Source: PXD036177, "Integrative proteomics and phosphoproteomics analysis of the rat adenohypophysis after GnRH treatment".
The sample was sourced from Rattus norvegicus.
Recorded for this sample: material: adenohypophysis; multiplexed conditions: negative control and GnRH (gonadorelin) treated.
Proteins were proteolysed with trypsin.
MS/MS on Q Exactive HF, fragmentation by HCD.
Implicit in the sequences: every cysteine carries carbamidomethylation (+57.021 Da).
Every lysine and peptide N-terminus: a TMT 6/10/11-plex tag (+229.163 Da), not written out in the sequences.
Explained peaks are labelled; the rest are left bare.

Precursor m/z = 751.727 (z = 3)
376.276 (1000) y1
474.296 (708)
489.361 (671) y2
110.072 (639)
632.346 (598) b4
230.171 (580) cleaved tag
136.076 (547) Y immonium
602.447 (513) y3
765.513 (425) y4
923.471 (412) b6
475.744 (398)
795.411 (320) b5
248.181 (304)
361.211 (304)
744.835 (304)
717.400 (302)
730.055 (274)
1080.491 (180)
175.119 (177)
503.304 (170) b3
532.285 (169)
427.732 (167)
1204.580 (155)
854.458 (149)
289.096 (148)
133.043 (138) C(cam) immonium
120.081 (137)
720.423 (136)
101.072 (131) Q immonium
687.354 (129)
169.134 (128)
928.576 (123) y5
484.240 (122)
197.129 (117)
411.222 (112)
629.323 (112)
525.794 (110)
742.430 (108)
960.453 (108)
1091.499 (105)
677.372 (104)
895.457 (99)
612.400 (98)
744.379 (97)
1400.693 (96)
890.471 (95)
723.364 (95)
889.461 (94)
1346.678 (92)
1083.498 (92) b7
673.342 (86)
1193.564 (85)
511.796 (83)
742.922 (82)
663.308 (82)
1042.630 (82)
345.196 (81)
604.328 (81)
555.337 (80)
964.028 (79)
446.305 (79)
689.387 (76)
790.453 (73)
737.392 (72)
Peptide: SSVEYQCQNYYLLK
Conf.: very high, 99%
Mods: only the fixed ones | Elemental formula: C96[13C]8H159N21[15N]2O30S | Calculated mass: 2252.1553 Da | Bonds covered: 10 of 13 | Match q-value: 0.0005 | Observed mass: 2252.159 Da | Cleavage: one end was not made by the enzyme